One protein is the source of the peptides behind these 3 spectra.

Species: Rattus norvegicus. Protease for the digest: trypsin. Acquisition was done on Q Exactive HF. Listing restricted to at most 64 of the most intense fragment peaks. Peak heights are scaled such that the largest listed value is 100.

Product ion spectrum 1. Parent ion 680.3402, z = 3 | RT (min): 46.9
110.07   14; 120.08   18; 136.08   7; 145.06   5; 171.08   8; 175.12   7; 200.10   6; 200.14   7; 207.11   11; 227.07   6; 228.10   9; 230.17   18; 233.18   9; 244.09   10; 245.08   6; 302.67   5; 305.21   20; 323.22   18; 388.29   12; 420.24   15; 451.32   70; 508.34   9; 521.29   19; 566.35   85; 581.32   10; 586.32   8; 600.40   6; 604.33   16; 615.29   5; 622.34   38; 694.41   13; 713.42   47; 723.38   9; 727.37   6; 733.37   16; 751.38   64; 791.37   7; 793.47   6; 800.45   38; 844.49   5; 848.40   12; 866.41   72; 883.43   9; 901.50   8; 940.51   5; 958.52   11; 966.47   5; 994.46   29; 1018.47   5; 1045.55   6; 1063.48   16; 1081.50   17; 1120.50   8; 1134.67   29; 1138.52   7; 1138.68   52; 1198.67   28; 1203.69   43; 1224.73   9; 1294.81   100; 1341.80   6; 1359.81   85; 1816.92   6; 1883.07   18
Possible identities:
1) (tmtpro)-DTTEDQSGTSFDK(tmtpro) [very strong, 99%]
Annotation: 120.08 -> imm F | 145.06 -> internal SG | 227.07 -> internal ED-H2O | 244.09 -> internal DQ | 245.08 -> internal ED | 305.21 -> whole tag | 420.24 -> b1 | 451.32 -> y1 | 521.29 -> b2 | 566.35 -> y2 | 604.33 -> b3-H2O | 622.34 -> b3 | 713.42 -> y3 | 723.38 -> a4 | 733.37 -> b4-H2O | 751.38 -> b4 | 800.45 -> y4 | 848.40 -> b5-H2O | 866.41 -> b5 | 901.50 -> y5 | 940.51 -> y6-H2O | 958.52 -> y6 | 966.47 -> a6 | 994.46 -> b6 | 1045.55 -> y7 | 1063.48 -> b7-H2O | 1081.50 -> b7 | 1120.50 -> b8-H2O | 1138.52 -> b8

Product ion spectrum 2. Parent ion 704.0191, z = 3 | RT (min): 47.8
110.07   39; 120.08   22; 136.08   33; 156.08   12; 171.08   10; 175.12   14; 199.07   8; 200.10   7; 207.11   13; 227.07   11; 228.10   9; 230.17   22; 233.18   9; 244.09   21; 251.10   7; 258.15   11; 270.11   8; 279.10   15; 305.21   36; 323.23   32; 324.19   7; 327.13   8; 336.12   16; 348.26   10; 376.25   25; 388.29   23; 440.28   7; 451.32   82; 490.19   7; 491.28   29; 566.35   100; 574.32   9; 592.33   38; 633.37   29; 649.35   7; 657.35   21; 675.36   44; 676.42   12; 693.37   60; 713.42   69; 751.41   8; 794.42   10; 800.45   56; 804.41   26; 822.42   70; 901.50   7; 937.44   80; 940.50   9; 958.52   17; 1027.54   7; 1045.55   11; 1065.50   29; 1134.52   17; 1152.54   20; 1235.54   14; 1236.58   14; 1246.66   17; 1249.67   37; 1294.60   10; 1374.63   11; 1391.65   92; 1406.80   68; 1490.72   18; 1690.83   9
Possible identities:
1) (tmtpro)-ADTTEDQSGTSFDK(tmtpro) [very strong, 99%]
Annotation: 120.08 -> imm F | 244.09 -> internal DQ | 305.21 -> whole tag | 348.26 -> a1 | 376.25 -> b1 | 451.32 -> y1 | 491.28 -> b2 | 566.35 -> y2 | 574.32 -> b3-H2O | 592.33 -> b3 | 675.36 -> b4-H2O | 693.37 -> b4 | 713.42 -> y3 | 794.42 -> a5 | 800.45 -> y4 | 804.41 -> b5-H2O | 822.42 -> b5 | 901.50 -> y5 | 937.44 -> b6 | 940.50 -> y6-H2O | 958.52 -> y6 | 1027.54 -> y7-H2O | 1045.55 -> y7 | 1065.50 -> b7 | 1134.52 -> b8-H2O | 1152.54 -> b8

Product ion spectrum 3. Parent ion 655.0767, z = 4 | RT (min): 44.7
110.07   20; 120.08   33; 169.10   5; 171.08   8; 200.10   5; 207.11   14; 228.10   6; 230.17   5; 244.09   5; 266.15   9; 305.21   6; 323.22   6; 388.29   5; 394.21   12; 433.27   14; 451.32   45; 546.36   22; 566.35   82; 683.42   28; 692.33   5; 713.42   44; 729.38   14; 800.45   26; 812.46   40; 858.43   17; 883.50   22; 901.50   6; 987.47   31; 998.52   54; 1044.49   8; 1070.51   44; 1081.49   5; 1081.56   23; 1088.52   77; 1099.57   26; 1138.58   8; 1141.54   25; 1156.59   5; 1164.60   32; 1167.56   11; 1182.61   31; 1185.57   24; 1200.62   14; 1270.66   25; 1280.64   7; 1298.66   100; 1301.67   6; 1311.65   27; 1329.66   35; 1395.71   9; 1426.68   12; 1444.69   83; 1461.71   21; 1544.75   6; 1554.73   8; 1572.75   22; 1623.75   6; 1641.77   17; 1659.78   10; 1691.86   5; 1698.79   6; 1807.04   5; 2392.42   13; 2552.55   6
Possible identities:
1) (tmtpro)-QIHEADTTEDQSGTSFDK(tmtpro) [very strong, 99%]
Annotation: 110.07 -> imm H | 120.08 -> imm F | 244.09 -> internal DQ | 305.21 -> whole tag | 433.27 -> b1 | 451.32 -> y1 | 546.36 -> b2 | 566.35 -> y2 | 683.42 -> b3 | 713.42 -> y3 | 800.45 -> y4 | 812.46 -> b4 | 883.50 -> b5 | 901.50 -> y5 | 998.52 -> b6 | 1081.56 -> b7-H2O | 1099.57 -> b7 | 1156.59 -> y8-NH3 | 1182.61 -> b8-H2O | 1200.62 -> b8 | 1301.67 -> a9 | 1311.65 -> b9-H2O | 1329.66 -> b9 | 1426.68 -> b10-H2O | 1444.69 -> b10 | 1544.75 -> a11 | 1554.73 -> b11-H2O | 1572.75 -> b11 | 1641.77 -> b12-H2O | 1659.78 -> b12 | 1698.79 -> b13-H2O

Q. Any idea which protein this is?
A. Sodium/potassium-transporting ATPase subunit alpha-3 (Atp1a3, P06687).

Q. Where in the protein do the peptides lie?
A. QIHEADTTEDQSGTSFDK (386-403), ADTTEDQSGTSFDK (390-403), DTTEDQSGTSFDK (391-403).

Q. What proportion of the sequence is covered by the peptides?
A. 18 of 1013 residues; coverage 2%.